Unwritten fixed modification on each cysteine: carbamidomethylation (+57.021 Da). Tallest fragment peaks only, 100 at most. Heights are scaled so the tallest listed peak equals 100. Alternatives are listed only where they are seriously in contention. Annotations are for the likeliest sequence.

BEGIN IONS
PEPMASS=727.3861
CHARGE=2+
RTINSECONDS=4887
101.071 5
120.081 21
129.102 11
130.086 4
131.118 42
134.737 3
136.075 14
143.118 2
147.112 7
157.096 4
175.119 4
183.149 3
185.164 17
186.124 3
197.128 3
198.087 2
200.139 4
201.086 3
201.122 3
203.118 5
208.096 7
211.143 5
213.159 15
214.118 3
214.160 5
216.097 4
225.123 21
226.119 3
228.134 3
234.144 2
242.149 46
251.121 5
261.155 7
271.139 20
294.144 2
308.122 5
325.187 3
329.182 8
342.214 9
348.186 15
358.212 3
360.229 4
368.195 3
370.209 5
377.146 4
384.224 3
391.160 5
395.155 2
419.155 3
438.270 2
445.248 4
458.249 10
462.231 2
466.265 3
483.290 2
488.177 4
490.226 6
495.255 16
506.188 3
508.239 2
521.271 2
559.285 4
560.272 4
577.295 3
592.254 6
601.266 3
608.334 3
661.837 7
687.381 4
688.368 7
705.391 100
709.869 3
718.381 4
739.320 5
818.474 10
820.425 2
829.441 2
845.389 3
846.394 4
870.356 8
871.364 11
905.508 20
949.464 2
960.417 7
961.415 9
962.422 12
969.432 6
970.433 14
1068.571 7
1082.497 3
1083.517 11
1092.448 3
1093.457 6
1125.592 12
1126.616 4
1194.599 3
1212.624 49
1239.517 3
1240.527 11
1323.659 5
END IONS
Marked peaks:
* 147.112 = y1
* 261.155 = y2
* 348.186 = y3
* 495.255 = y4
* 608.334 = y5
* 705.391 = y6
* 818.474 = y7
* 905.508 = y8
* 1068.571 = y9
* 1125.592 = y10
* 1212.624 = y11
* 242.149 = b2
* 329.182 = b3
* 129.102 = y1-H2O
* 130.086 = y1-NH3
* 687.381 = y6-H2O
* 688.368 = y6-NH3
* 1323.659 = y12-NH3
* 661.837 = y12-H2O++
* 225.123 = b2-NH3
* 368.195 = b4-H2O
* 718.381 = precursor-H2O++
* 183.149 = int. IP-CO
* 198.087 = int. QS-H2O
* 201.122 = int. SI
* 211.143 = int. IP
* 216.097 = int. QS
* 308.122 = int. SGY
* 358.212 = int. PLF
* 395.155 = int. SGYS
* 462.231 = int. LFSN
* 559.285 = int. PLFSN
* 101.071 = Q immonium
* 120.081 = F immonium
* 136.075 = Y immonium
Proposed peptide: LQSGYSIPLFSNK
Confidence: 0.99
Next best: -
PTMs: none
Chemical formula: C67H104N16O20
Calculated monoisotopic mass: 1452.7613 Da
Error: -2.5 ppm
Bond coverage: 11 of 12
Neutral mass: 1452.758 Da
Order taken from the database: L1-Q2

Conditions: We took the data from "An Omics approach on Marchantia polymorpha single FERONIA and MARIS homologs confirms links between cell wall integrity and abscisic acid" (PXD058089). The sample was prepared from Marchantia polymorpha. The sample: run type: fraction series; material: thallus with rhizoids; pooled conditions: Tak-1, Tak-2, Mpfer-1, Mpmri-1; extract: strong cation exchange fractionation; fraction: SCX fraction 7. The protease here was trypsin. Fragmentation by HCD; spectra measured on Q Exactive Plus.